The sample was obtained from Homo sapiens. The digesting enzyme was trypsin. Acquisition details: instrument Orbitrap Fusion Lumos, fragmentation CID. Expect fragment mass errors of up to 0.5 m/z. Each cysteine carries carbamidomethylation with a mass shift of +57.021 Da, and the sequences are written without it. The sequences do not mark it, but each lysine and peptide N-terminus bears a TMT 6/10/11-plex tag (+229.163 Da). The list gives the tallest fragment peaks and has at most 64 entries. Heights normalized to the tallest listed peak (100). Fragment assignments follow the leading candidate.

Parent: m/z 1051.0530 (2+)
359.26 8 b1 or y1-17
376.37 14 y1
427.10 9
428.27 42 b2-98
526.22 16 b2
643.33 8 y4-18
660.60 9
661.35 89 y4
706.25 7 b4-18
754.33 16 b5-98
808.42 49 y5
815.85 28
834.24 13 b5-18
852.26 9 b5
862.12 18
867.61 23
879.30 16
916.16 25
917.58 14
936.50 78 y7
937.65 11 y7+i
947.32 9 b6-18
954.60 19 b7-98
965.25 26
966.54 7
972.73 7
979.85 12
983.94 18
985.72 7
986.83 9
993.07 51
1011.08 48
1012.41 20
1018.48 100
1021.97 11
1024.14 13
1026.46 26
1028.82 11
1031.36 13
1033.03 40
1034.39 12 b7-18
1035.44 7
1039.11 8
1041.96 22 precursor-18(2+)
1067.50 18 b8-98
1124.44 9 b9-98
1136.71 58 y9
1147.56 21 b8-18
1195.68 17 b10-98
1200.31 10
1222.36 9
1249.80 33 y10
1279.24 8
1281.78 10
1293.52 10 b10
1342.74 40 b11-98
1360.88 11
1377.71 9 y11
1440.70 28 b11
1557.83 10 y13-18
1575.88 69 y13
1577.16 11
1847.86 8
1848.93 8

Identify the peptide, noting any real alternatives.
1) ES[+79.9663]PTQISIGAFPSTK (confidence 99%)

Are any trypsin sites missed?
No.